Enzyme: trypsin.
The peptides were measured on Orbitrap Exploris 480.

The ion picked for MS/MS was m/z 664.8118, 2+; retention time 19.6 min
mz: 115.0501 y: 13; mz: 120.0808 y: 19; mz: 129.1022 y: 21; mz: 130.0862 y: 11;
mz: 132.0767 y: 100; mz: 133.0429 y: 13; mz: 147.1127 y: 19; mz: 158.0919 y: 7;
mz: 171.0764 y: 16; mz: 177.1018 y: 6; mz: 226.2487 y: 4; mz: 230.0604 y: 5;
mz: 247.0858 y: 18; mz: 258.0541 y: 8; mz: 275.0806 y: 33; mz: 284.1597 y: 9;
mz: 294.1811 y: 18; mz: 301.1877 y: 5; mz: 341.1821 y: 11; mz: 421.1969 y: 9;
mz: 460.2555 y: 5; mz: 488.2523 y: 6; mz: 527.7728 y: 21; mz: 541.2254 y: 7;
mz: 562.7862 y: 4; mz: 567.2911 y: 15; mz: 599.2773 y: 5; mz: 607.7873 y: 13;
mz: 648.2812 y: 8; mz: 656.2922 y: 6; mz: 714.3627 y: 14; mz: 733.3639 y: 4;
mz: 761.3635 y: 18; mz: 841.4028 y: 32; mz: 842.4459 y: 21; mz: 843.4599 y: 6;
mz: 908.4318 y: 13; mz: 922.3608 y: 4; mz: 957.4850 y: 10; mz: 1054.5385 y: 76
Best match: NC(cam)PDKFC(cam)LFK, probability 99%
Molecular formula: C59H89N15O16S2
Matched intensity: 58%
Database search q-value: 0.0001
Neutral mass: 1327.609 Da
Order not fixed by the main ion series: D4-K5
Interpreted peaks:
mz,ion
120.0808,F immonium
129.1022,y1-H2O
130.0862,y1-NH3
133.0429,C(cam) immonium
147.1127,y1
247.0858,a2
258.0541,b2-NH3
275.0806,b2
294.1811,y2
341.1821,PDK internal
488.2523,PDKF internal
527.7728,y8^2+
567.2911,y4
599.2773,y9-NH3^2+
607.7873,y9^2+
648.2812,PDKFC(cam) internal
656.2922,parent-NH3^2+
714.3627,y5
761.3635,PDKFC(cam)L internal
922.3608,b7
957.4850,y7
1054.5385,y8